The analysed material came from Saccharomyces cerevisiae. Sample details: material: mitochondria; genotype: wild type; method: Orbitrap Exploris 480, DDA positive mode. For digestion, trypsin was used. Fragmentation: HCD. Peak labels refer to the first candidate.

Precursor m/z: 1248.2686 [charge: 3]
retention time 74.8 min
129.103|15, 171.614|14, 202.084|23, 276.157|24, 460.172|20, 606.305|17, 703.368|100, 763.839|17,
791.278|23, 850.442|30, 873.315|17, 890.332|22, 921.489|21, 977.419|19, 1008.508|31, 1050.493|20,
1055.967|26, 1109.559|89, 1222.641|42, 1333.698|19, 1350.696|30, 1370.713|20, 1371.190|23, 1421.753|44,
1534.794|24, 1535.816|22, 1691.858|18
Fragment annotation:
y2	276.157
y5	606.305
y6	703.368
y7	850.442
y8	921.489
y9	1008.508
y10	1109.559
y11	1222.641
y12	1350.696
y13	1421.753
y14	1534.794
y25++	1370.713
b2	202.084
b4	460.172
b7	791.278
b8	890.332
b17++	977.419
y1-H2O	129.103
y12-NH3	1333.698
b8-NH3	873.315
Peptide: NSEEDTDVITDKNDVYDVGVLAQITSAFPSKDEK, probable
Mods: none; Formula: C160H252N40O63; Share of listed intensity explained: 82%; Backbone bonds with an ion: 17 of 33; Taxon: Saccharomyces cerevisiae; Residues whose order the peaks leave open: N1-S2, D5-D7, T10-D17, V18-V20, S30-D32, E33-K34